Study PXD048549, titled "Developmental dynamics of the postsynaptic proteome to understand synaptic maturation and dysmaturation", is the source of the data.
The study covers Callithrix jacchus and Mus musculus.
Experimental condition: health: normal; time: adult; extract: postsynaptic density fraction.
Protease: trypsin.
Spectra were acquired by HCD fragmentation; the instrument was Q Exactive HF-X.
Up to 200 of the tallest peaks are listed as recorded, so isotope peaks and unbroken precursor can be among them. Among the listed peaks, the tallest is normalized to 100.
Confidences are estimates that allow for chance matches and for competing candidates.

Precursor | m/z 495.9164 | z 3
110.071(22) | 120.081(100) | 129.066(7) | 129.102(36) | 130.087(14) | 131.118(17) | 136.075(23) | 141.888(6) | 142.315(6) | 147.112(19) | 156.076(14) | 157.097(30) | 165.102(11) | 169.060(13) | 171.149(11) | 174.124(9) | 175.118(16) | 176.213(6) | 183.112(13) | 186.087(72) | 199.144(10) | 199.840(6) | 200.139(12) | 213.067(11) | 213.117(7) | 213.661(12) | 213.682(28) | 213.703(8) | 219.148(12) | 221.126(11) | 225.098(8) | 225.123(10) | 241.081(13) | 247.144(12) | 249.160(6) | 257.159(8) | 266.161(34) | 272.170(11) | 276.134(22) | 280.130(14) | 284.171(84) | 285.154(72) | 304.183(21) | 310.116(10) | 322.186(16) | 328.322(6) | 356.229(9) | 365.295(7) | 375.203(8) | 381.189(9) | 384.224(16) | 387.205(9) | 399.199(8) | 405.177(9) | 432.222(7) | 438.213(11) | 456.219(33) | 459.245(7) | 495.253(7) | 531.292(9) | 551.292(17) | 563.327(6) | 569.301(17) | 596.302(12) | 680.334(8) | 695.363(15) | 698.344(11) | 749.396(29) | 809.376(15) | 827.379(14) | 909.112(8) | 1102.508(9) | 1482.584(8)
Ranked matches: {"VGQVFQEELGN[Deamidated]HK": "very strong"}
Elemental formula: C65H100N18O22
Error: +0.9 ppm
Bonds covered: 11 of 12
From protein: 2',3'-cyclic-nucleotide 3'-phosphodiesterase (CNP, A0A8I3X301)
Species: Callithrix jacchus
Neutral mass: 1484.727 Da
Interpreted peaks: 110.071 (Imm-H), 120.081 (Imm-F), 129.102 (a2), 130.087 (y1-NH3), 147.112 (y1), 157.097 (b2), 186.087 (internal GQ), 219.148 (internal VF-CO), 247.144 (internal VF), 257.159 (a3), 266.161 (y2-H2O), 276.134 (internal FQ), 284.171 (y2), 285.154 (b3), 310.116 (internal GN[Deamidated]H), 356.229 (a4), 375.203 (internal QVF), 381.189 (y3-H2O), 384.224 (b4), 399.199 (y3), 405.177 (internal FQE), 432.222 (internal GQVF), 456.219 (y4), 531.292 (b5), 569.301 (y5), 680.334 (y6-H2O), 698.344 (y6), 809.376 (y7-H2O), 827.379 (y7), 1102.508 (y9)